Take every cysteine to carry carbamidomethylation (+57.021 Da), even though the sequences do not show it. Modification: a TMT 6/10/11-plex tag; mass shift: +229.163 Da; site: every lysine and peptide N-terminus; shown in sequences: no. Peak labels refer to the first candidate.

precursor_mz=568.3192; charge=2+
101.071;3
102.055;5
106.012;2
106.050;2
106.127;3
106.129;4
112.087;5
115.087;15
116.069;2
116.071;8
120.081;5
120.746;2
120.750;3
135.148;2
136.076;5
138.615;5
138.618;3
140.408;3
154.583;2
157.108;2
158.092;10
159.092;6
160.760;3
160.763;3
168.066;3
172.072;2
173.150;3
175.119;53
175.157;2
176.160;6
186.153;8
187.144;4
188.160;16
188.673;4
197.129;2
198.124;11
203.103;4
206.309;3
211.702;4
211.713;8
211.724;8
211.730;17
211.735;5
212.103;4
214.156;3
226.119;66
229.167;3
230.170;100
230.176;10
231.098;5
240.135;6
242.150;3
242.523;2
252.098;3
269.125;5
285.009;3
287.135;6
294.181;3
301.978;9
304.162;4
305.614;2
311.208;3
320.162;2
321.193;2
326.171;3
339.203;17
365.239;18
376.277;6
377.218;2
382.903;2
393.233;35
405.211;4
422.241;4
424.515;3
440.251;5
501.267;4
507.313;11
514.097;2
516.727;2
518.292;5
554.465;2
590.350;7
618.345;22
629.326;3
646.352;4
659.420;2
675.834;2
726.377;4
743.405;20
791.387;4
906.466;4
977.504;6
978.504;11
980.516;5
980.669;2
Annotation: y1 +R = 175.119, y2 +E = 304.162, y3 +T = 405.211, y4 +L = 518.292, y5 +Q = 646.352, y6 +P = 743.405, b1 +Y = 393.233, b3 +PQ = 618.345, y1-H2O = 157.108, y1-NH3 = 158.092, y2-NH3 = 287.135, y4-NH3 = 501.267, y5-NH3 = 629.326, y6-NH3 = 726.377, a1 = 365.239, a3 = 590.350, internal PQL = 339.203, internal PQLT = 440.251, Imm-Q = 101.071, Imm-E = 102.055, Imm-R-NH3 = 112.087, Imm-Y = 136.076, tag ion = 230.170
Candidate sequences:
#1 YPQLTER (99%)
Chemical formula: C48[13C]4H83N12[15N]O15
Precursor mass error: +0.2 ppm
Matched intensity: 47%
Cleavages seen: 6 of 6
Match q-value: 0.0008
Protein: Supporter of activation of yellow protein (e(y)3, Q9VWF2)
Residues: 656-662
Species: Drosophila melanogaster
Order not shown by the fragments: none

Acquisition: Organism(s): Drosophila melanogaster. EdU pulse (about 10 min) or thymidine chase (30 min), formaldehyde fixation, click biotinylation, streptavidin capture; trypsin digestion, TMT10plex labelling, MudPIT LC-MS/MS on Exploris 480 (embryos) or Q Exactive HF (S2 cells), Proteome Discoverer search results. Experimental condition: material: whole embryos; time: 3-5 h after egg laying (post-MZT); extract: iPOND streptavidin pull-down of EdU-labelled nascent chromatin; multiplexed conditions: EdU pulse and thymidine chase replicates. The proteins were cleaved with trypsin. Fragmentation type: HCD.